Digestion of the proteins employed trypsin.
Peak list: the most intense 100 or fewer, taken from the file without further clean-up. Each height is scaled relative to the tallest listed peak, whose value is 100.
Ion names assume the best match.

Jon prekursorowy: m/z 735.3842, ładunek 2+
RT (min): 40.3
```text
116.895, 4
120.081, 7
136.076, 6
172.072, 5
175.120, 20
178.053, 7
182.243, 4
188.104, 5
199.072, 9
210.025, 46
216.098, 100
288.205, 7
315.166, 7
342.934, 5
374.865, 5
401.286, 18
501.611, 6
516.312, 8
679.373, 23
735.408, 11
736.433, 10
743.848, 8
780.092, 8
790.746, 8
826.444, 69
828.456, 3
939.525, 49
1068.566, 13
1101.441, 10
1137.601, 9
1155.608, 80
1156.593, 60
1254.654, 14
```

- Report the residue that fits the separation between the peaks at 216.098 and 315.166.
  For a gap of 99.068, the match is valine (V), with residue mass 99.068.

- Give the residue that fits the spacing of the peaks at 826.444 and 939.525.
  Delta = 113.081; match: leucine or isoleucine (L/I) (residue mass 113.084).

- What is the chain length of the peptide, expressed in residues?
  The peptide is 12 residues long.

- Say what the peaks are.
  y1+	175.120
y2+	288.205
y3+	401.286
y4+	516.312
y5+	679.373
y6+	826.444
y7+	939.525
y8+	1068.566
y9+	1155.608
y10+	1254.654
b2+	216.098
b3+	315.166
y9-H2O+	1137.601
b2-NH3+	199.072
a2+	188.104
imm. F	120.081
imm. Y	136.076

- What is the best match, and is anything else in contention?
  TNVSEIFYDLIR (confidence 0.99)

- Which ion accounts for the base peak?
  m/z 216.098 = b2+; the first 2 residues (TN), charge 1+.

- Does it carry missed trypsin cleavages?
  No, none.